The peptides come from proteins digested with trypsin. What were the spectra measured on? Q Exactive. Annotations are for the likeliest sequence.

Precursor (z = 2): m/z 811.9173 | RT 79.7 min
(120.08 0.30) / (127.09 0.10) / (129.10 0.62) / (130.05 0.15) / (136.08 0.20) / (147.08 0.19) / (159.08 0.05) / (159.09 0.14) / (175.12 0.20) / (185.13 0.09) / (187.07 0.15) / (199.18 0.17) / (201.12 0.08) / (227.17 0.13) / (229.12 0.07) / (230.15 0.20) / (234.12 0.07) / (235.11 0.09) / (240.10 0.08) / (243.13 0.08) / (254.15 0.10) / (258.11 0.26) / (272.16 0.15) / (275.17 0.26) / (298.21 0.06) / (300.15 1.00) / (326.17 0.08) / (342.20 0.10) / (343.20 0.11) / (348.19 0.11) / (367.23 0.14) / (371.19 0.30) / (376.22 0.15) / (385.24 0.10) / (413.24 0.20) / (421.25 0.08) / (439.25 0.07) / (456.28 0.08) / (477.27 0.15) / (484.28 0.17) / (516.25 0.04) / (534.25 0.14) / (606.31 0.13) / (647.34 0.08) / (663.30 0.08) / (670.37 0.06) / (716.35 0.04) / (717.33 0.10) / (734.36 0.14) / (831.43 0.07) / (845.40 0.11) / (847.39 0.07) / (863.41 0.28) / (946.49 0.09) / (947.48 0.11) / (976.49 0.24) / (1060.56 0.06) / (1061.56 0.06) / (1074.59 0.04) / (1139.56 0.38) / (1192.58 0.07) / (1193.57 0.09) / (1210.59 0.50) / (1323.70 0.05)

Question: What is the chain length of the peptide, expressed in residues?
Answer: It has 14 residues.

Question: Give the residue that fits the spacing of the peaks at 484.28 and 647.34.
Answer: The gap amounts to 163.06; the matching residue is tyrosine (Y) at residue mass 163.06.

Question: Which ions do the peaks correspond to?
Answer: 130.05 [y1-NH3]; 136.08 [Imm-Y]; 147.08 [y1]; 159.08 [a2]; 185.13 [internal IA]; 187.07 [b2]; 199.18 [internal LI-CO]; 201.12 [internal DL-CO]; 227.17 [internal LI]; 229.12 [internal DL]; 230.15 [internal TK]; 235.11 [internal AY]; 240.10 [internal EQ-H2O]; 243.13 [internal LE]; 258.11 [internal EQ]; 272.16 [a3]; 275.17 [y2]; 298.21 [internal LIA]; 300.15 [b3]; 342.20 [internal DLI]; 348.19 [internal IAY]; 371.19 [internal LEQ]; 376.22 [y3]; 385.24 [a4]; 413.24 [b4]; 456.28 [a5]; 477.27 [y4]; 484.28 [b5]; 534.25 [internal YLEQ]; 606.31 [y5]; 647.34 [b6]; 716.35 [y6-H2O]; 717.33 [y6-NH3]; 734.36 [y6]; 845.40 [y7-H2O]; 863.41 [y7]; 976.49 [y8]; 1139.56 [y9]; 1192.58 [y10-H2O]; 1193.57 [y10-NH3]; 1210.59 [y10]

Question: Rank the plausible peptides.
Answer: ADLIAYLEQETTKQ (0.99)

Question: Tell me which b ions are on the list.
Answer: b2, b3, b4, b5 and b6.

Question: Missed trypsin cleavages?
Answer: 1 missed: after K13.

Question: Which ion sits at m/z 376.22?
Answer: It is y3 at m/z 376.22: the last 3 residues (TKQ), charge 1+.